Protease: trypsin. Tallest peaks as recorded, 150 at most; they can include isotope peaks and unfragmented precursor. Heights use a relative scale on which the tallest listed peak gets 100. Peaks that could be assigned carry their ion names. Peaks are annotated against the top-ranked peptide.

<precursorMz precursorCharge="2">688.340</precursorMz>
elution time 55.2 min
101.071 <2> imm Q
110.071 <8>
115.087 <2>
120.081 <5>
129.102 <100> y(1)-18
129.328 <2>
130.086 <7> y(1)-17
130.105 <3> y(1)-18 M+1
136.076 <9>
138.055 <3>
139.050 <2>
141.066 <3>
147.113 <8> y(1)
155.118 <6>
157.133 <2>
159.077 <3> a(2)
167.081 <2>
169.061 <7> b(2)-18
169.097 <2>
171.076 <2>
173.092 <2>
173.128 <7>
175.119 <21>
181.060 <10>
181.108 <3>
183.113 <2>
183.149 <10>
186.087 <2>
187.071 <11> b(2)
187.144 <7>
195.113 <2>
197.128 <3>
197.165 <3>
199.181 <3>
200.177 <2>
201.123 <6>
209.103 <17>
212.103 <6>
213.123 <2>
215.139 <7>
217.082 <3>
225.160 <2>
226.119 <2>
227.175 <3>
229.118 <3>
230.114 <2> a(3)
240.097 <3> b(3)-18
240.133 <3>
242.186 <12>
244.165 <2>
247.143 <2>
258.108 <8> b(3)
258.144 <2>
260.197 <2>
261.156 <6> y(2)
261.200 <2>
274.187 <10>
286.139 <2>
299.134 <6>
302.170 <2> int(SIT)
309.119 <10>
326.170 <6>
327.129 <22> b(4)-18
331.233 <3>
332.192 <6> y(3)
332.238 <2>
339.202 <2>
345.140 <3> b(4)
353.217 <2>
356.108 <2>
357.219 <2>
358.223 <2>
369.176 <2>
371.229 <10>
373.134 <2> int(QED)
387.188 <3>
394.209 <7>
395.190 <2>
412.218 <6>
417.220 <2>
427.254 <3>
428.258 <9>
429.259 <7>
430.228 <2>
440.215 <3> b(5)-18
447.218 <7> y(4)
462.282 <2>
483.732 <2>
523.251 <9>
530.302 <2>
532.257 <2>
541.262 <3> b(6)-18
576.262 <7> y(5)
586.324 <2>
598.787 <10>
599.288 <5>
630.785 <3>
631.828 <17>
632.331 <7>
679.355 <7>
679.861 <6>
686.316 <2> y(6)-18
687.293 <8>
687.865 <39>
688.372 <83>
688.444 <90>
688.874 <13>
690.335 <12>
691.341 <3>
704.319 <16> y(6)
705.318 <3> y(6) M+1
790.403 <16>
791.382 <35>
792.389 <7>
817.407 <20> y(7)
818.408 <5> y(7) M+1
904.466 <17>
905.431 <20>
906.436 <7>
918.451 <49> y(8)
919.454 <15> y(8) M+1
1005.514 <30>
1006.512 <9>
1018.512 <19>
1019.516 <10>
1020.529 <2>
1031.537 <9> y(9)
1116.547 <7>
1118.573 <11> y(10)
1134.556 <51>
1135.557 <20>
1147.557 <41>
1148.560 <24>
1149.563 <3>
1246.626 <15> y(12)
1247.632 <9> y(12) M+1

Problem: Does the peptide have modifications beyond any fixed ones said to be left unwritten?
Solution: The answer is no.

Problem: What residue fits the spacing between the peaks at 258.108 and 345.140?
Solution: Gap 87.032: serine (S), residue mass 87.032.

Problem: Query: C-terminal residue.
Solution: K, that is, lysine.

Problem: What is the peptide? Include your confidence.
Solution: {"EGASITIQEDANK": "99%"}

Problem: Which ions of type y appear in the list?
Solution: y1, y2, y3, y4, y5, y6, y7, y8, y9, y10 and y12.